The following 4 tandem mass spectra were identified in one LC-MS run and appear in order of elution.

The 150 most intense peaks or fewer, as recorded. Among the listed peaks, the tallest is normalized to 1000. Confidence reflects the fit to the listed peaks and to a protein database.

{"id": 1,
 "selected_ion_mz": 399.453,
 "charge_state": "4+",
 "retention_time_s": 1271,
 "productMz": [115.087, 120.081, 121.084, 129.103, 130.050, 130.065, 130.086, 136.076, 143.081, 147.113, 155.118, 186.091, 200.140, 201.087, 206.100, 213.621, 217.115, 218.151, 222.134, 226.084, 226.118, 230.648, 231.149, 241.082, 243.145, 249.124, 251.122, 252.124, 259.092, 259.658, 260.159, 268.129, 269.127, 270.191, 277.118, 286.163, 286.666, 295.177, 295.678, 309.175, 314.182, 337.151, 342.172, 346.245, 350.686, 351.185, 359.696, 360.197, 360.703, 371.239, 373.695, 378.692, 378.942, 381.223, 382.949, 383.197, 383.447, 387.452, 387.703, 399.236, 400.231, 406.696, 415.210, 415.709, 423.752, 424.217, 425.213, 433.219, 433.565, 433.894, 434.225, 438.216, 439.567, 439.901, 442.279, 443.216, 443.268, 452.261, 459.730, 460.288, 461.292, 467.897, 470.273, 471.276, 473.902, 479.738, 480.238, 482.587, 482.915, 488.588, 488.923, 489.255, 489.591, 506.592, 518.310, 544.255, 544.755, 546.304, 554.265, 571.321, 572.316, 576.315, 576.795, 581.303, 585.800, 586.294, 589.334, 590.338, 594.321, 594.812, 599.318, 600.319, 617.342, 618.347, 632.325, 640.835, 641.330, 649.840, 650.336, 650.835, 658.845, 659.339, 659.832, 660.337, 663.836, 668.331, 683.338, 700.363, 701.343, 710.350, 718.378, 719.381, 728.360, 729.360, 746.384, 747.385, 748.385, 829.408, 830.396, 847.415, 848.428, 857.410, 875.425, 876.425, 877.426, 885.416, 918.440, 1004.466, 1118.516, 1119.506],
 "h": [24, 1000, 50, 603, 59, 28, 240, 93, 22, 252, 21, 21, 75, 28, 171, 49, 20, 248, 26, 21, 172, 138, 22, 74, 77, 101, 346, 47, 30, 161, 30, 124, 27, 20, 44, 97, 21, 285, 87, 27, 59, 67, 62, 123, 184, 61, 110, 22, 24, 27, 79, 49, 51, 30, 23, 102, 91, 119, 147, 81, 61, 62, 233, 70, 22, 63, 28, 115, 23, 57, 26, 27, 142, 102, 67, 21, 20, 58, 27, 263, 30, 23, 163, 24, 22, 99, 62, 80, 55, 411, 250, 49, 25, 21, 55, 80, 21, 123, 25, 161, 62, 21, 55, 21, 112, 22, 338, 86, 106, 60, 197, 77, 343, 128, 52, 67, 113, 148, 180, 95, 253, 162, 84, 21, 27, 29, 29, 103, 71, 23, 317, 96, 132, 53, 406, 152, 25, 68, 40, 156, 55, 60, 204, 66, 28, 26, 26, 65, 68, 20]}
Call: MFERLAEEENKAK [0.99]
Mods: none
Molecular formula: C68H111N19O23S
Source protein: Peptidyl-prolyl cis-trans isomerase FKBP4 (FKBP4, Q02790)
Neutral mass: 1593.783 Da
Annotated peaks: 120.081 is imm F, 121.084 is imm F isotope, 129.103 is y1-H2O, 130.086 is y1-NH3, 147.113 is y1, 200.140 is y2-H2O, 201.087 is AE internal, 218.151 is y2, 222.134 is y4-NH3^2+, 230.648 is y4^2+, 231.149 is y4^2+ isotope, 241.082 is EE-H2O internal, 243.145 is NK internal, 249.124 is FE-CO internal, 251.122 is a2, 252.124 is a2 isotope, 259.092 is EE internal, 270.191 is RL internal, 277.118 is FE internal, 286.163 is y5-H2O^2+, 286.666 is y5-H2O^2+ isotope, 314.182 is NKA internal, 346.245 is y3, 350.686 is y6-H2O^2+, 351.185 is y6-H2O^2+ isotope, 359.696 is y6^2+, 360.197 is y6^2+ isotope, 381.223 is ERL-H2O internal, 399.236 is ERL internal, 415.210 is y7-H2O^2+, 415.709 is y7-H2O^2+ isotope, 424.217 is y7^2+, 433.219 is FER internal, 434.225 is FER internal isotope, 439.567 is y11^3+, 439.901 is y11^3+ isotope, 442.279 is y4-H2O, 443.216 is LAEE internal, 443.268 is y4-NH3, 459.730 is y8^2+, 460.288 is y4, 461.292 is y4 isotope, 470.273 is ERLA internal, 471.276 is ERLA internal isotope, 488.588 is y12^3+, 488.923 is y12^3+ isotope, 489.255 is y12^3+ 2nd isotope, 489.591 is y12^3+ 3rd isotope, 546.304 is FERL internal, 571.321 is y5-H2O, 589.334 is y5, 590.338 is y5 isotope, 594.321 is y10^2+, 649.840 is y11-H2O^2+, 650.336 is y11-NH3^2+, 650.835 is y11-NH3^2+ isotope, 658.845 is y11^2+, 659.339 is b5-H2O, 660.337 is b5-H2O isotope, 700.363 is y6-H2O, 701.343 is y6-NH3, 718.378 is y6, 719.381 is y6 isotope, 829.408 is y7-H2O, 830.396 is y7-NH3, 847.415 is y7

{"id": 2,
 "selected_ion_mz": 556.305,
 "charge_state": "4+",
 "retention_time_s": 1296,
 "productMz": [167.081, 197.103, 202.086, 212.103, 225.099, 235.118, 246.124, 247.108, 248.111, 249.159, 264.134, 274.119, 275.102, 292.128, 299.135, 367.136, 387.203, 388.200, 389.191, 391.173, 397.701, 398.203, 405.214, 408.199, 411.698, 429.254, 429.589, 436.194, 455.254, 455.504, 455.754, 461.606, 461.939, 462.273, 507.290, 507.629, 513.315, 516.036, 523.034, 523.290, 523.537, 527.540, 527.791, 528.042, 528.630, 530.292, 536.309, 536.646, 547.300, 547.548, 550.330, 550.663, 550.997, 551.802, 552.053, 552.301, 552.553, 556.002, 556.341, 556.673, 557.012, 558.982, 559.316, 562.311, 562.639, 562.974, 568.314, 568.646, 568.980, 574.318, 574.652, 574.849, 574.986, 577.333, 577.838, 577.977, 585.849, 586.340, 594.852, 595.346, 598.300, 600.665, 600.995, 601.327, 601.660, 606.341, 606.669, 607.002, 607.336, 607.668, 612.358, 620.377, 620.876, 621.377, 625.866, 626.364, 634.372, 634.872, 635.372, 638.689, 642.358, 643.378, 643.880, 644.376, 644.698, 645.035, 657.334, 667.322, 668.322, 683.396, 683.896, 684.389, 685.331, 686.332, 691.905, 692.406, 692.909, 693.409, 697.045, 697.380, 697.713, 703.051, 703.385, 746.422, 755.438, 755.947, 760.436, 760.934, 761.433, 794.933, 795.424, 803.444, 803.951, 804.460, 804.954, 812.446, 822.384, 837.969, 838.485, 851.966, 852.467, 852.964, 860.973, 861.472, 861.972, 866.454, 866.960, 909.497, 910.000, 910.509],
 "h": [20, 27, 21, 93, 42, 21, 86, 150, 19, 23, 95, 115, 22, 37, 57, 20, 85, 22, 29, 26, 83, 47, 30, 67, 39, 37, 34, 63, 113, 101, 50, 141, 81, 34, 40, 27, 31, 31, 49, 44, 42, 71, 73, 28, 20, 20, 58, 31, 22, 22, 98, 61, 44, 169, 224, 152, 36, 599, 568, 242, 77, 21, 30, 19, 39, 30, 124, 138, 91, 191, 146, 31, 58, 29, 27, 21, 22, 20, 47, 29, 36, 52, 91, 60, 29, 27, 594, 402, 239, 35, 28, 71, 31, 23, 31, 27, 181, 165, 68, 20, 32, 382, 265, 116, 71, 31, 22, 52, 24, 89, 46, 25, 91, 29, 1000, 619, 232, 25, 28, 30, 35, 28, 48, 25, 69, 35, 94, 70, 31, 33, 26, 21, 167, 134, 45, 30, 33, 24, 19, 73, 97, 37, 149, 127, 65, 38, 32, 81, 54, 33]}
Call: QYLPNSHPPTVVRRPNLHP [0.99]
Mods: none
Molecular formula: C100H156N32O26
Source protein: Kappa-casein (CSN3, P07498)
Neutral mass: 2221.191 Da
Annotated peaks: 197.103 is SH-CO internal, 212.103 is PN internal, 225.099 is SH internal, 235.118 is y2-H2O, 264.134 is a2, 274.119 is b2-H2O, 275.102 is b2-NH3, 292.128 is b2, 299.135 is PNS internal, 387.203 is b3-H2O, 405.214 is b3, 411.698 is b7-H2O^2+, 429.254 is y11^3+, 429.589 is y11^3+ isotope, 436.194 is PNSH internal, 455.254 is y16^4+, 455.504 is y16^4+ isotope, 455.754 is y16^4+ 2nd isotope, 461.606 is y12^3+, 461.939 is y12^3+ isotope, 462.273 is y12^3+ 2nd isotope, 507.290 is y13^3+, 507.629 is y13^3+ isotope, 551.802 is precursor-H2O^4+, 552.053 is precursor-NH3^4+, 552.301 is precursor-NH3^4+ isotope, 552.553 is precursor-NH3^4+ 2nd isotope, 574.318 is y15^3+, 574.652 is y15^3+ isotope, 574.986 is y15^3+ 2nd isotope, 585.849 is y10-H2O^2+, 586.340 is y10-NH3^2+, 594.852 is y10^2+, 598.300 is b5-H2O, 606.669 is y16^3+, 607.002 is y16^3+ isotope, 607.336 is y16^3+ 2nd isotope, 607.668 is y16^3+ 3rd isotope, 634.372 is y11-H2O^2+, 634.872 is y11-H2O^2+ isotope, 635.372 is y11-H2O^2+ 2nd isotope, 643.378 is y11^2+, 643.880 is y11^2+ isotope, 644.376 is y11^2+ 2nd isotope, 683.396 is y12-NH3^2+, 683.896 is y12-NH3^2+ isotope, 685.331 is b6-H2O, 686.332 is b6-H2O isotope, 691.905 is y12^2+, 692.406 is y12^2+ isotope, 692.909 is y12^2+ 2nd isotope, 693.409 is y12^2+ 3rd isotope, 703.051 is b18^3+, 703.385 is b18^3+ isotope, 760.436 is y13^2+, 760.934 is y13^2+ isotope, 761.433 is y13^2+ 2nd isotope, 803.951 is y14^2+, 804.460 is y14^2+ isotope, 822.384 is b7-H2O, 851.966 is y15-H2O^2+, 852.467 is y15-NH3^2+, 852.964 is y15-NH3^2+ isotope, 860.973 is y15^2+, 861.472 is y15^2+ isotope, 861.972 is y15^2+ 2nd isotope, 909.497 is y16^2+, 910.000 is y16^2+ isotope, 910.509 is y16^2+ 2nd isotope

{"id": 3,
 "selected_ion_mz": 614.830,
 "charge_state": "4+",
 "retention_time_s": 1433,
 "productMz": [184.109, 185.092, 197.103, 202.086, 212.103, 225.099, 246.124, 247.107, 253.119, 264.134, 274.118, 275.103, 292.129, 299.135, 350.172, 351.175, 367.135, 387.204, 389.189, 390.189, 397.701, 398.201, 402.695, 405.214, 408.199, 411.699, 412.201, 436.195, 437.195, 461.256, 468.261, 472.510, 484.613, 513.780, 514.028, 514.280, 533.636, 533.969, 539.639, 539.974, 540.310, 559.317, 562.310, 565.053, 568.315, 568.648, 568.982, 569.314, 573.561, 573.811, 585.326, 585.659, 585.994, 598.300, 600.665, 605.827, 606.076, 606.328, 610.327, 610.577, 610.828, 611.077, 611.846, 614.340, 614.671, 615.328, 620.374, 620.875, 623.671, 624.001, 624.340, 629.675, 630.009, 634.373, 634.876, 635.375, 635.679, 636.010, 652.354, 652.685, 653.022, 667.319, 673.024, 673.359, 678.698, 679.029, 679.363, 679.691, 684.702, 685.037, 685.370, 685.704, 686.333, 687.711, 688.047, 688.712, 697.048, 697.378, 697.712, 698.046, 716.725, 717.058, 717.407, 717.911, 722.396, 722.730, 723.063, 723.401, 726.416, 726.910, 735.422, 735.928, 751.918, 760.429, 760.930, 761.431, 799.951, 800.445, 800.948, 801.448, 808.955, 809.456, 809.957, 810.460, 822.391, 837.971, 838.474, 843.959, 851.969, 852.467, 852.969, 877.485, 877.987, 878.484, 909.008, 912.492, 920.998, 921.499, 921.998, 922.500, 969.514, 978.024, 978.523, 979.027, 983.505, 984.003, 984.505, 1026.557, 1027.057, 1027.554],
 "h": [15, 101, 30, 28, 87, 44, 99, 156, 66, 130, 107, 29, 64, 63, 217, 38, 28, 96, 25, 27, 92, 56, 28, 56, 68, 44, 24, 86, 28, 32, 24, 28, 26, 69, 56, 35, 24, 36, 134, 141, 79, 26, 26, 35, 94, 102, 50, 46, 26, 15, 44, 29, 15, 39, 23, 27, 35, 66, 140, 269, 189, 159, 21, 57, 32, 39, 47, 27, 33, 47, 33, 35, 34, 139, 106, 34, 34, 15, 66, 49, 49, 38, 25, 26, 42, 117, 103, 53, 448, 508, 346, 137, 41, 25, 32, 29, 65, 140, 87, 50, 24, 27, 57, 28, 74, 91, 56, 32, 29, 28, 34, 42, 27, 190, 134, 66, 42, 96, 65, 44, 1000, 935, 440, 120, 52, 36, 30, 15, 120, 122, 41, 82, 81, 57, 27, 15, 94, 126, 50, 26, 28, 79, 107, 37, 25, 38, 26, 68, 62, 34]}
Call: QYLPNSHPPTVVRRPNLHPSF [0.99]
Mods: none
Molecular formula: C112H170N34O29
Source protein: Kappa-casein (CSN3, P07498)
Neutral mass: 2455.291 Da
Annotated peaks: 184.109 is PN-CO internal, 185.092 is PS internal, 197.103 is SH-CO internal, 212.103 is PN internal, 225.099 is SH internal, 253.119 is y2, 264.134 is a2, 274.118 is b2-H2O, 275.103 is b2-NH3, 292.129 is b2, 299.135 is PNS internal, 350.172 is y3, 351.175 is y3 isotope, 387.204 is b3-H2O, 405.214 is b3, 411.699 is b7-H2O^2+, 412.201 is b7-H2O^2+ isotope, 436.195 is PNSH internal, 437.195 is PNSH internal isotope, 513.780 is y18^4+, 514.028 is y18^4+ isotope, 514.280 is y18^4+ 2nd isotope, 539.639 is y14^3+, 539.974 is y14^3+ isotope, 540.310 is y14^3+ 2nd isotope, 562.310 is y9^2+, 585.326 is y15^3+, 585.659 is y15^3+ isotope, 585.994 is y15^3+ 2nd isotope, 598.300 is b5-H2O, 610.327 is precursor-H2O^4+, 610.577 is precursor-NH3^4+, 610.828 is precursor-NH3^4+ isotope, 611.077 is precursor-NH3^4+ 2nd isotope, 611.846 is y10^2+, 652.354 is y17^3+, 652.685 is y17^3+ isotope, 653.022 is y17^3+ 2nd isotope, 684.702 is y18^3+, 685.037 is y18^3+ isotope, 685.370 is y18^3+ 2nd isotope, 685.704 is y18^3+ 3rd isotope, 722.396 is y19^3+, 722.730 is y19^3+ isotope, 723.063 is y19^3+ 2nd isotope, 723.401 is y19^3+ 3rd isotope, 751.918 is y13-NH3^2+, 760.429 is y13^2+, 760.930 is y13^2+ isotope, 761.431 is y13^2+ 2nd isotope, 799.951 is y14-H2O^2+, 800.445 is y14-NH3^2+, 800.948 is y14-NH3^2+ isotope, 801.448 is y14-NH3^2+ 2nd isotope, 808.955 is y14^2+, 809.456 is y14^2+ isotope, 809.957 is y14^2+ 2nd isotope, 810.460 is y14^2+ 3rd isotope, 822.391 is b7-H2O, 877.485 is y15^2+, 877.987 is y15^2+ isotope, 878.484 is y15^2+ 2nd isotope, 912.492 is y16-NH3^2+, 920.998 is y16^2+, 921.499 is y16^2+ isotope, 921.998 is y16^2+ 2nd isotope, 922.500 is y16^2+ 3rd isotope, 969.514 is y17-NH3^2+, 978.024 is y17^2+, 978.523 is y17^2+ isotope, 979.027 is y17^2+ 2nd isotope, 1026.557 is y18^2+, 1027.057 is y18^2+ isotope, 1027.554 is y18^2+ 2nd isotope

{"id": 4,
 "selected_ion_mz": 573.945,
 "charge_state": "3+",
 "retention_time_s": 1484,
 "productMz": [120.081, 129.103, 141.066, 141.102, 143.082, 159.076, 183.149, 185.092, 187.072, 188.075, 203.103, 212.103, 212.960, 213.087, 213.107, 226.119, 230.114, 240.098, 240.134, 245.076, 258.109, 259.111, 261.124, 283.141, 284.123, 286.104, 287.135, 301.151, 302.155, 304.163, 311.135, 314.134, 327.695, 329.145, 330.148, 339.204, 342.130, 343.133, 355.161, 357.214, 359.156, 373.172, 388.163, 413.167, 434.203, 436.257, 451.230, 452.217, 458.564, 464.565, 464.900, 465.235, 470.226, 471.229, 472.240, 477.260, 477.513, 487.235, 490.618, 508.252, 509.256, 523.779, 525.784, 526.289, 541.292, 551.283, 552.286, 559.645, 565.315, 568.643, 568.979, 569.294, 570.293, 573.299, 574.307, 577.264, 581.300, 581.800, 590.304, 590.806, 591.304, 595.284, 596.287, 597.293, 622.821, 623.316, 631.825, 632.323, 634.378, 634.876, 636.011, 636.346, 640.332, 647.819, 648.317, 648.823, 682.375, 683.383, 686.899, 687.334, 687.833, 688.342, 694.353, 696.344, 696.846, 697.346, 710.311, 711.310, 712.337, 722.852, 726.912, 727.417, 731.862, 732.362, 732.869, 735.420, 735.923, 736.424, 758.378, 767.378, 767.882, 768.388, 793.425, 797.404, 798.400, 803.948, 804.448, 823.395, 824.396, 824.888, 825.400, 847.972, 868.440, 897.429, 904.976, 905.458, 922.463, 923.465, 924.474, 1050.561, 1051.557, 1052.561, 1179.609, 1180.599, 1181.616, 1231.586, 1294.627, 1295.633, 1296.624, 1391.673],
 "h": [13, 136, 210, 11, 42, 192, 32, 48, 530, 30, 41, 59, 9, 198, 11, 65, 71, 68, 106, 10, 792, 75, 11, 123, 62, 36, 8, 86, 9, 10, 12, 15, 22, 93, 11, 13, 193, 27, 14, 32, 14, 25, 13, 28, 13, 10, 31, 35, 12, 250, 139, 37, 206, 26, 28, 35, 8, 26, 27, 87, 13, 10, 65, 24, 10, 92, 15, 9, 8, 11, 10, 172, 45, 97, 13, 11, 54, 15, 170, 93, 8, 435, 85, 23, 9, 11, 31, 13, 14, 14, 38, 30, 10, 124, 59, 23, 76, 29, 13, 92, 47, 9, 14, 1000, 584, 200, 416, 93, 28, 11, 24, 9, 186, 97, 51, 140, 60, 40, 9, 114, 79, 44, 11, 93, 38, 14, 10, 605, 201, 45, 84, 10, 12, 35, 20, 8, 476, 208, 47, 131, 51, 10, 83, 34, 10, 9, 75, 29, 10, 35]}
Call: ADAAPDEKVLDSGFRE [0.99]
Mods: none
Molecular formula: C73H114N20O28
Source protein: Polymeric immunoglobulin receptor (PIGR, P01833)
Neutral mass: 1718.813 Da
Annotated peaks: 120.081 is imm F, 143.082 is AA internal, 159.076 is a2, 185.092 is PD-CO internal, 187.072 is b2, 188.075 is b2 isotope, 213.087 is PD internal, 226.119 is y3^2+, 230.114 is a3, 240.098 is b3-H2O, 240.134 is AAP internal, 245.076 is DE internal, 258.109 is b3, 259.111 is b3 isotope, 284.123 is APD internal, 287.135 is y2-NH3, 301.151 is a4, 302.155 is a4 isotope, 304.163 is y2, 311.135 is b4-H2O, 329.145 is b4, 330.148 is b4 isotope, 339.204 is EKV-H2O internal, 342.130 is PDE internal, 343.133 is PDE internal isotope, 355.161 is DAAP internal, 357.214 is EKV internal, 373.172 is DEK internal, 413.167 is APDE internal, 434.203 is y3-NH3, 451.230 is y3, 470.226 is PDEK internal, 471.229 is PDEK internal isotope, 472.240 is DEKV internal, 508.252 is y4, 509.256 is y4 isotope, 525.784 is y9^2+, 526.289 is y9^2+ isotope, 569.294 is PDEKV internal, 570.293 is PDEKV internal isotope, 581.300 is y10-H2O^2+, 581.800 is y10-H2O^2+ isotope, 590.304 is y10^2+, 590.806 is y10^2+ isotope, 591.304 is y10^2+ 2nd isotope, 595.284 is y5, 596.287 is y5 isotope, 597.293 is y5 2nd isotope, 647.819 is y11^2+, 648.317 is y11^2+ isotope, 648.823 is y11^2+ 2nd isotope, 682.375 is PDEKVL internal, 683.383 is PDEKVL internal isotope, 687.334 is y12-H2O^2+, 687.833 is y12-H2O^2+ isotope, 696.344 is y12^2+, 696.846 is y12^2+ isotope, 697.346 is y12^2+ 2nd isotope, 710.311 is y6, 711.310 is y6 isotope, 722.852 is y13-H2O^2+, 731.862 is y13^2+, 732.362 is y13^2+ isotope, 732.869 is y13^2+ 2nd isotope, 758.378 is y14-H2O^2+, 767.378 is y14^2+, 767.882 is y14^2+ isotope, 768.388 is y14^2+ 2nd isotope, 823.395 is y7, 824.396 is y7 isotope, 824.888 is y15^2+, 825.400 is y7 2nd isotope, 897.429 is b9, 922.463 is y8, 923.465 is y8 isotope, 924.474 is y8 2nd isotope, 1050.561 is y9, 1051.557 is y9 isotope, 1052.561 is y9 2nd isotope, 1179.609 is y10, 1294.627 is y11, 1295.633 is y11 isotope, 1391.673 is y12

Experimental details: The material is from Homo sapiens. Experimental condition: material: breast milk. Fragmentation type: HCD.